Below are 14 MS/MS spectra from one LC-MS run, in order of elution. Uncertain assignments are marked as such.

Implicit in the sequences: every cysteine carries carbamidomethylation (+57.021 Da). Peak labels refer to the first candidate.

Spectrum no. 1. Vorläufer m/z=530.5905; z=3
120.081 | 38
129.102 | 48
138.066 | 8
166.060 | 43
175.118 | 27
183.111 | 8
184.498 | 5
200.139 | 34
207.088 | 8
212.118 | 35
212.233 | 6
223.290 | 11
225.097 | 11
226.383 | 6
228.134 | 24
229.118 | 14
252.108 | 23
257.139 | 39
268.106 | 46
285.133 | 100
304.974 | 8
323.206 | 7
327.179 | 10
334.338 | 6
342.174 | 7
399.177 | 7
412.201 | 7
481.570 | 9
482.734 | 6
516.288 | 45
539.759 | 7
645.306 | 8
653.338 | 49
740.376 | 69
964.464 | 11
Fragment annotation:
* 120.081 = immonium F
* 175.118 = y1
* 200.139 = internal NL-CO
* 207.088 = internal SH-H2O
* 225.097 = internal SH
* 228.134 = internal NL
* 252.108 = internal HN
* 257.139 = a2
* 285.133 = b2
* 327.179 = y5++
* 342.174 = internal NLN
* 399.177 = b3
* 481.570 = y12+++
* 482.734 = y8++
* 516.288 = y4
* 539.759 = y9++
* 653.338 = y5
* 740.376 = y6
* 964.464 = y8
First choice: FHNLNSHSHNNLR
Estimated probability: 99%
Precursor mass error: -6.9 ppm | Bonds covered: 9 of 12 | Observed mass: 1588.750 Da

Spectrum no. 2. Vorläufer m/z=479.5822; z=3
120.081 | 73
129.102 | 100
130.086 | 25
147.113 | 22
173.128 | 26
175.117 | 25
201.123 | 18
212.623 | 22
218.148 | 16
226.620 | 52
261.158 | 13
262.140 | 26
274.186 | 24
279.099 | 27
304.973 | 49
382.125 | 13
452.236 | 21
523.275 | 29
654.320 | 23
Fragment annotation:
* 120.081 = immonium F
* 129.102 = y1-H2O
* 130.086 = y1-NH3
* 147.113 = y1
* 226.620 = b4++
* 261.158 = internal LF
* 262.140 = b5++
* 452.236 = b4
* 523.275 = b5
* 654.320 = y6
First choice: RASHALFPEHSGK
Estimated probability: 90%
Precursor mass error: -5.1 ppm | Bonds covered: 4 of 12 | Observed mass: 1435.725 Da

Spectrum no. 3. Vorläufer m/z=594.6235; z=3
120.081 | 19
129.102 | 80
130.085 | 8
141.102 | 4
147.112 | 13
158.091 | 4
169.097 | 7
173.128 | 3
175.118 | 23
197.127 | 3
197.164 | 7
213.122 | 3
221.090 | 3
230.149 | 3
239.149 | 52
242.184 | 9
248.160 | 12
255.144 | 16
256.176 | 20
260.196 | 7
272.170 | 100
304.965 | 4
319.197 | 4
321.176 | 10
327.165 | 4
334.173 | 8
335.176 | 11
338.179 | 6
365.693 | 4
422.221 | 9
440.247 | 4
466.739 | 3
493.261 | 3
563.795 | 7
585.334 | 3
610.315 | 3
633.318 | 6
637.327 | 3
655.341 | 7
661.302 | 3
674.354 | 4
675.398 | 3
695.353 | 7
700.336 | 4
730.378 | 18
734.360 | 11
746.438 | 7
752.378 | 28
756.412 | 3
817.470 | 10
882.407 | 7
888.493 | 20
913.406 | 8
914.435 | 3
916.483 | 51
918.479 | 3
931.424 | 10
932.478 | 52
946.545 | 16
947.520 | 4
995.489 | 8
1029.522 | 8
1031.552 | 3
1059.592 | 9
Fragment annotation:
* 120.081 = immonium F
* 129.102 = y1-H2O
* 130.085 = y1-NH3
* 147.112 = y1
* 173.128 = a2
* 321.176 = y3
* 338.179 = b3
* 422.221 = y4
* 493.261 = y5
* 695.353 = y7
* 700.336 = b6
* 734.360 = y8-H2O
* 752.378 = y8
* 913.406 = b9-H2O
* 931.424 = b9
* 995.489 = y11
First choice: SIHTNFSSGVGTTATSSK
Estimated probability: 99%
Precursor mass error: -5.9 ppm | Bonds covered: 10 of 17 | Observed mass: 1780.849 Da
Probably mixed in: KLEAAATALATK, charge 2, m/z 594.35; its peaks: b2 242.184, y2 248.160, y3 319.197, y7 675.398, y8 746.438, y9 817.470, y11 1059.592

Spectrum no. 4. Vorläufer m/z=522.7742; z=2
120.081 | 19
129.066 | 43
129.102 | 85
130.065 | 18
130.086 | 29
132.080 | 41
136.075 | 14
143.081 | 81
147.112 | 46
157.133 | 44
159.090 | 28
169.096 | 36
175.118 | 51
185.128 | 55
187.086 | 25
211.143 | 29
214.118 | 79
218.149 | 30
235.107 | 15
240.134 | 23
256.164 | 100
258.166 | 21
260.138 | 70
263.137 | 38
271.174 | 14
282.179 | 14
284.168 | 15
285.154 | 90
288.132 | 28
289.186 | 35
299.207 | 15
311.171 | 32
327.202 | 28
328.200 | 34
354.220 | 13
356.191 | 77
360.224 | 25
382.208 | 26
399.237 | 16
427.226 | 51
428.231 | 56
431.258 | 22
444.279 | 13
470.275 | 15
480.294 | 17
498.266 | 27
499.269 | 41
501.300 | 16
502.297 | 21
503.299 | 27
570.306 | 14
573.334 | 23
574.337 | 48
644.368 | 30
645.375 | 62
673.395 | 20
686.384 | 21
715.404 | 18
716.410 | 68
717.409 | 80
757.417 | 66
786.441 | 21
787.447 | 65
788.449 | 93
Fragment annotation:
* 129.102 = y1-H2O
* 130.086 = y1-NH3
* 147.112 = y1
* 159.090 = immonium W
* 260.138 = a2
* 288.132 = b2
* 444.279 = y4
* 501.300 = y5
* 686.384 = y7
* 757.417 = y8
First choice: TWAGQGPSLK
Estimated probability: 90%
Precursor mass error: -5.9 ppm | Bonds covered: 5 of 9 | Observed mass: 1043.534 Da
Probably mixed in: AAIAAAAAAAAAK, charge 2, m/z 521.30; its peaks: b2 143.081, y2 218.149, b3 256.164, y3 289.186, b4 327.202, y4 360.224, y5 431.258, y6 502.297, y7 573.334, y8 644.368, y9 715.404, y10 786.441

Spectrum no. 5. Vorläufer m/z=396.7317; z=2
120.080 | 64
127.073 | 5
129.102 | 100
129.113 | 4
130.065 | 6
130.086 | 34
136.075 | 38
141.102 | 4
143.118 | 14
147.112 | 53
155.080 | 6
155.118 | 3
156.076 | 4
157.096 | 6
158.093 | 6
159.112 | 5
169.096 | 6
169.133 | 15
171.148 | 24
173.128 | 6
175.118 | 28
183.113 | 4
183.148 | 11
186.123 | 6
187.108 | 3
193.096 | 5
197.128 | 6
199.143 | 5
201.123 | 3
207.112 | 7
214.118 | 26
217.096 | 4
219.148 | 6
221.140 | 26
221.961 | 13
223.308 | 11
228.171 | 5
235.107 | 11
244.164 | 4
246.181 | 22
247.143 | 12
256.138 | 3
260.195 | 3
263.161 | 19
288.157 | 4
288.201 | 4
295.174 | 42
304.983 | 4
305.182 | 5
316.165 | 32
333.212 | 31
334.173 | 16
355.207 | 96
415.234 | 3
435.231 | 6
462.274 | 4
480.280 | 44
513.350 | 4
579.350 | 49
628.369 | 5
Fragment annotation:
* 120.080 = immonium F
* 129.102 = y1-H2O
* 130.086 = y1-NH3
* 147.112 = y1
* 186.123 = a3
* 214.118 = b3
* 228.171 = y2-H2O
* 246.181 = y2
* 295.174 = b4-H2O
* 316.165 = internal VFS-H2O
* 333.212 = y3
* 334.173 = internal VFS
* 462.274 = y4-H2O
* 480.280 = y4
* 579.350 = y5
First choice: GGVVFSVK
Estimated probability: 99%
Precursor mass error: -6.7 ppm | Bonds covered: 5 of 7 | Observed mass: 791.449 Da

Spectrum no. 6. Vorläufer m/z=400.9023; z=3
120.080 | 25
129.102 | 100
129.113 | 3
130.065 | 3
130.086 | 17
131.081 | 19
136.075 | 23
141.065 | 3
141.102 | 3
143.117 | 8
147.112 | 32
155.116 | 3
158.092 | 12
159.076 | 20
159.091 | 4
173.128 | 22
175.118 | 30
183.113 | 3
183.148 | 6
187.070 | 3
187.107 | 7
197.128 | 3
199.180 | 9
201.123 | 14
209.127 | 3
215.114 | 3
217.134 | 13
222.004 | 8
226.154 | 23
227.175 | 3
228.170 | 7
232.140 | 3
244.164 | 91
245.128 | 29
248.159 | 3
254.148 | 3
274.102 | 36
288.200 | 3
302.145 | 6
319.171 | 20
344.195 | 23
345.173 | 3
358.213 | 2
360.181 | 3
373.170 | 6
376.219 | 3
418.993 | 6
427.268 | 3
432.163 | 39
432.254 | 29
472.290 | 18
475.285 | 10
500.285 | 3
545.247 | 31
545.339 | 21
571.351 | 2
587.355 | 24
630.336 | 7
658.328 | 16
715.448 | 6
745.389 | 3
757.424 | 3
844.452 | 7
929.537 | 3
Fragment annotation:
* 120.080 = immonium F
* 129.102 = y1-H2O
* 130.086 = y1-NH3
* 147.112 = y1
* 173.128 = a2
* 183.113 = b2-H2O
* 201.123 = b2
* 226.154 = y2-H2O
* 244.164 = y2
* 254.148 = b3-H2O
* 274.102 = internal SAD
* 344.195 = internal PFV
* 373.170 = internal SADV
* 472.290 = y4-H2O
* 587.355 = y5
* 715.448 = y6
* 929.537 = y8
First choice: LSADVKPFVPK
Estimated probability: 99%
Precursor mass error: -5.3 ppm | Bonds covered: 6 of 10 | Observed mass: 1199.685 Da
Probably mixed in: RCDIIIISGR, charge 3, m/z 401.56; its peaks: y1 175.118, y2 232.140, y3 319.171, b3 432.163, y4 432.254, b4 545.247, y5 545.339, b5 658.328

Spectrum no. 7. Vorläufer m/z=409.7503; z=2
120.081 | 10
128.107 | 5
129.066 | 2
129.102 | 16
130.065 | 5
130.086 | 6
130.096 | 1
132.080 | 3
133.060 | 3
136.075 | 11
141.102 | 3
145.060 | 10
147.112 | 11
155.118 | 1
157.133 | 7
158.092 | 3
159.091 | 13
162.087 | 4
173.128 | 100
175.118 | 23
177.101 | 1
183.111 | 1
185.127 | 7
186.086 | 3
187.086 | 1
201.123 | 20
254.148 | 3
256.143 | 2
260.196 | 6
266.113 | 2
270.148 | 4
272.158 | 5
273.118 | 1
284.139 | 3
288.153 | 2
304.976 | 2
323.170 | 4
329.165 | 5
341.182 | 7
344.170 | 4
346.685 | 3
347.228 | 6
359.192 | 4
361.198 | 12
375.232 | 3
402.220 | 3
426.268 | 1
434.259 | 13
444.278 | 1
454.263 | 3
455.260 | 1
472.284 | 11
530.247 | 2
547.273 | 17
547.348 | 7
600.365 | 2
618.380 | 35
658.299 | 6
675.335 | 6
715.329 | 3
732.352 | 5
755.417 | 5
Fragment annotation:
* 129.102 = y1-H2O
* 130.086 = y1-NH3
* 147.112 = y1
* 157.133 = internal LA-CO
* 173.128 = a2
* 183.111 = b2-H2O
* 185.127 = internal LA
* 201.123 = b2
* 254.148 = b3-H2O
* 260.196 = y2
* 272.158 = b3
* 288.153 = internal LSS
* 347.228 = y3
* 359.192 = internal ALSS
* 434.259 = y4
* 454.263 = b5-H2O
* 547.348 = y5
* 600.365 = y6-H2O
* 618.380 = y6
First choice: SLALSSLK
Estimated probability: 99%
Precursor mass error: -5.9 ppm | Bonds covered: 6 of 7 | Observed mass: 817.486 Da

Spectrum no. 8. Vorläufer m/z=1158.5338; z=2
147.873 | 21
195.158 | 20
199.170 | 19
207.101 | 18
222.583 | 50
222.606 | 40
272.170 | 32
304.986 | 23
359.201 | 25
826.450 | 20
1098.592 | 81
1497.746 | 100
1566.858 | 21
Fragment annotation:
* 272.170 = y2
* 359.201 = y3
* 1098.592 = y11
* 1497.746 = y15
First choice: MNSPSQSSPGMNPGQASSVLSPR
Estimated probability: 60%
Observed mass: 2315.053 Da

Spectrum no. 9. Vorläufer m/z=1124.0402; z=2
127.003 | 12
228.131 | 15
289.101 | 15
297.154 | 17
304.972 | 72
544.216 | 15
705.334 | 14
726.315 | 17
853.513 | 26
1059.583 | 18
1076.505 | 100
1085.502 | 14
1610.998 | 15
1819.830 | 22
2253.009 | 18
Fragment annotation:
* 228.131 = b2
* 297.154 = b3-H2O
* 544.216 = internal PSCQA
* 1076.505 = y10
* 1819.830 = y17
First choice: QVSLPSCQASLPSCQASALSR
Estimated probability: 60%
Observed mass: 2246.066 Da

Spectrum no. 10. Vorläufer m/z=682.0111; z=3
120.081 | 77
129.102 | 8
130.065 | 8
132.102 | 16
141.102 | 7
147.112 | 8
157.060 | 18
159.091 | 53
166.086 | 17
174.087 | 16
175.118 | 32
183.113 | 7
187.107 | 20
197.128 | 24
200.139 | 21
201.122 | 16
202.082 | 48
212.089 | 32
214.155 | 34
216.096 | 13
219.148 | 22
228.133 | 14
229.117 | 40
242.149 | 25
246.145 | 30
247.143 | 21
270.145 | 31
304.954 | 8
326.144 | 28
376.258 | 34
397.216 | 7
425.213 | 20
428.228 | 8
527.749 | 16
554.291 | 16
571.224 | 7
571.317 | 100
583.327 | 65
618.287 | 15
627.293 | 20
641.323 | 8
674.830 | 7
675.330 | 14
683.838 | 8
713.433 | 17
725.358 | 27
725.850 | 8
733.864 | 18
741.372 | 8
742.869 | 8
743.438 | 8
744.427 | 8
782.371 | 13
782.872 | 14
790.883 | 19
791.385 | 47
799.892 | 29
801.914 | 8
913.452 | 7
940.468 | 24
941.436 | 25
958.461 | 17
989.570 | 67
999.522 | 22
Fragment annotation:
* 132.102 = y1
* 159.091 = immonium W
* 214.155 = a2
* 228.133 = y2-H2O
* 229.117 = y2-NH3
* 242.149 = b2
* 246.145 = y2
* 428.228 = b3
* 627.293 = b10-NH3++
* 641.323 = internal PQSITN
* 683.838 = b11-NH3++
* 733.864 = b12-H2O++
* 742.869 = b12++
* 790.883 = b13-H2O++
* 791.385 = b13-NH3++
* 799.892 = b13++
* 941.436 = b7-NH3
* 958.461 = b7
First choice: QLWQQHHPQSITNLSNL
Estimated probability: 90%
Precursor mass error: -8.4 ppm | Bonds covered: 7 of 16 | Observed mass: 2043.011 Da

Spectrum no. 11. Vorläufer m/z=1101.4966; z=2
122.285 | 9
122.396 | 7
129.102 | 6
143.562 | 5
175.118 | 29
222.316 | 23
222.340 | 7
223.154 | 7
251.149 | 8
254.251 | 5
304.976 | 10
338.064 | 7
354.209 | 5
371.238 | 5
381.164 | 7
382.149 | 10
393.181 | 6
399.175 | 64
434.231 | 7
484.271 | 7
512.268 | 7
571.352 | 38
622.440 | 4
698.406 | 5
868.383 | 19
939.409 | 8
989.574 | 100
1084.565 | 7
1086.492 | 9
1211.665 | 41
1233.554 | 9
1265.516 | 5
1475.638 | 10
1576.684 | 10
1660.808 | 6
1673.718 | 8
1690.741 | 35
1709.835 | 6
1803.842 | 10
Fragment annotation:
* 175.118 = y1
* 223.154 = internal HL-CO
* 251.149 = internal HL
* 381.164 = b3-H2O
* 382.149 = b3-NH3
* 399.175 = b3
* 434.231 = y4
* 512.268 = b4
* 868.383 = y8
* 939.409 = y9
* 1086.492 = y10
* 1233.554 = y11
* 1475.638 = y13
* 1576.684 = y14
* 1673.718 = y15-NH3
* 1690.741 = y15
* 1803.842 = y16
First choice: FNHLNTNQFFASSMEGTTR
Estimated probability: 99%
Precursor mass error: -7.9 ppm | Bonds covered: 10 of 18 | Observed mass: 2200.979 Da

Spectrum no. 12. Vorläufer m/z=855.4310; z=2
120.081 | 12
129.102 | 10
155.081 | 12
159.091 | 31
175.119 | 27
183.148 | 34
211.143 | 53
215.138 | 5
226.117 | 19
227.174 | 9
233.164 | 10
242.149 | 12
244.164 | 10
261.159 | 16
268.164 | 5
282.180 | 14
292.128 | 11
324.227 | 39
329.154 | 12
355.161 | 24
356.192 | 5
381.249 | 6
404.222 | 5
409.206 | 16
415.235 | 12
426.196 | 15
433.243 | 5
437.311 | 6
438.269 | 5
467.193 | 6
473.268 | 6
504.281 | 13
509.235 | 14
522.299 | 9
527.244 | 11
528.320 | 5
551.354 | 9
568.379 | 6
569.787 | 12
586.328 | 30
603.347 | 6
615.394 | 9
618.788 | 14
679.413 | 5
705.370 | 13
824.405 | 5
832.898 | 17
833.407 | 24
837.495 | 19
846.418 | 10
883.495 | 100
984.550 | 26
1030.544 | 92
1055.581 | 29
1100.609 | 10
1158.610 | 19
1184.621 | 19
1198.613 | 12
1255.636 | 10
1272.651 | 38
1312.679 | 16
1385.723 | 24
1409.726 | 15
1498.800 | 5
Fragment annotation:
* 159.091 = immonium W
* 175.119 = y1
* 226.117 = internal PGA
* 268.164 = internal PLG
* 355.161 = internal PGAE
* 381.249 = internal LPLG
* 426.196 = internal PGAEA
* 433.243 = y9-H2O++
* 527.244 = internal PGAEAT
* 586.328 = y6
* 705.370 = y15++
* 846.418 = parent-H2O++
* 883.495 = y9
* 984.550 = y10
* 1055.581 = y11
* 1184.621 = y12
* 1312.679 = y14
* 1409.726 = y15
First choice: GGWPGAEATPSLPLGGSR
Estimated probability: 90%
Precursor mass error: -3.4 ppm | Bonds covered: 8 of 17 | Observed mass: 1708.847 Da
Probably mixed in: LPILNQPTSEIVASAR, charge 2, m/z 854.98; its peaks: b2 211.143, b3 324.227, y4 404.222, b4 437.311, b5 551.354, b6 679.413, y10 1030.544, y11 1158.610, y12 1272.651, y13 1385.723

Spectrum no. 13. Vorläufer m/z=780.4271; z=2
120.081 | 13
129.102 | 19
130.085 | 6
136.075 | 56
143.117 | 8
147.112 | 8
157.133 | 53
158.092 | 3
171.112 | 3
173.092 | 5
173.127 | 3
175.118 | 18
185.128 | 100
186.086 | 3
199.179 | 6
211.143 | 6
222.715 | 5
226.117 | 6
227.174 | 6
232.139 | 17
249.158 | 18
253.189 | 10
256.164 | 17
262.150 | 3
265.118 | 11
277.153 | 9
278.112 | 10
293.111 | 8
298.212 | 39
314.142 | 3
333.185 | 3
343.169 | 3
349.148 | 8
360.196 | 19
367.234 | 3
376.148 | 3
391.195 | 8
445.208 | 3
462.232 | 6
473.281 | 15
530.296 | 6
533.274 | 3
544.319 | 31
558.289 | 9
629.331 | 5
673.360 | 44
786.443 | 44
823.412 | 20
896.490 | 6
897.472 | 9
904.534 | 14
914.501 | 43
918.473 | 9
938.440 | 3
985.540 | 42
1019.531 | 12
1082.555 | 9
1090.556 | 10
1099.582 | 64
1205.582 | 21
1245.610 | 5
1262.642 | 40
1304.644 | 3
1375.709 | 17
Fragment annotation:
* 136.075 = immonium Y
* 157.133 = a2
* 158.092 = y1-NH3
* 175.118 = y1
* 185.128 = b2
* 186.086 = internal NA
* 199.179 = internal LL-CO
* 227.174 = internal LL
* 232.139 = y2
* 249.158 = internal LY-CO
* 277.153 = internal LY
* 278.112 = internal YN
* 298.212 = b3
* 314.142 = internal NAQ
* 343.169 = y3-NH3
* 349.148 = internal YNA
* 360.196 = y3
* 391.195 = internal LYN
* 462.232 = internal LYNA
* 473.281 = y4
* 544.319 = y5
* 558.289 = b5-NH3
* 629.331 = b6-NH3
* 673.360 = y6
* 786.443 = y7
* 896.490 = y8-H2O
* 897.472 = y8-NH3
* 914.501 = y8
* 985.540 = y9
* 1082.555 = y10-NH3
* 1099.582 = y10
* 1245.610 = y11-NH3
* 1262.642 = y11
First choice: ALLYNAQLEALQGR
Estimated probability: 99%
Precursor mass error: -4.5 ppm | Bonds covered: 12 of 13 | Observed mass: 1558.840 Da

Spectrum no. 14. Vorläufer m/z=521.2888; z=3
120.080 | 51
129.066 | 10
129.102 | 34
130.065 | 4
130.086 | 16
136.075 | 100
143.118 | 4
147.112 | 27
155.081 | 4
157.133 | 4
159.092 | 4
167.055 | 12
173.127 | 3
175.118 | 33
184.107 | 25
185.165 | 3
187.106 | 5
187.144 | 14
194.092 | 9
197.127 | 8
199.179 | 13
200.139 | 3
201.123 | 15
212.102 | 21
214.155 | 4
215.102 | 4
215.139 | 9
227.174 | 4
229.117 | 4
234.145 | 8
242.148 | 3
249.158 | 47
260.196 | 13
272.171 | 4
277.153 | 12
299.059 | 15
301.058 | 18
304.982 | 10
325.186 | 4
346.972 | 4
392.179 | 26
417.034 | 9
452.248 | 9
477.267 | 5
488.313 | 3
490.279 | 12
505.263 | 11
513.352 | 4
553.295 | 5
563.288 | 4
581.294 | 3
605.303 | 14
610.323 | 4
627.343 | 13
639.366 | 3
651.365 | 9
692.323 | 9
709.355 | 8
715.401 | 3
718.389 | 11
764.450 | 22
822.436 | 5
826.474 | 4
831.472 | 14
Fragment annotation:
* 120.080 = immonium F
* 129.102 = y1-H2O
* 130.086 = y1-NH3
* 147.112 = y1
* 234.145 = y2
* 452.248 = y4
* 563.288 = y5-H2O
* 581.294 = y5
* 610.323 = b5-NH3
* 627.343 = b5
* 692.323 = y6-NH3
* 709.355 = y6
* 822.436 = y7
First choice: KELQQLLQEAFSK
Estimated probability: 99%
Precursor mass error: -4.2 ppm | Bonds covered: 7 of 12 | Observed mass: 1560.845 Da

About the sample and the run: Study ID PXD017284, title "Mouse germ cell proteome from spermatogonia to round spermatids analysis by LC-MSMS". The sample analysed here came from Mus musculus. Sample details: material: male germ cells; fraction: fraction 4. Protein digestion was performed with trypsin. Note that the data were acquired on Q Exactive HF with HCD fragmentation.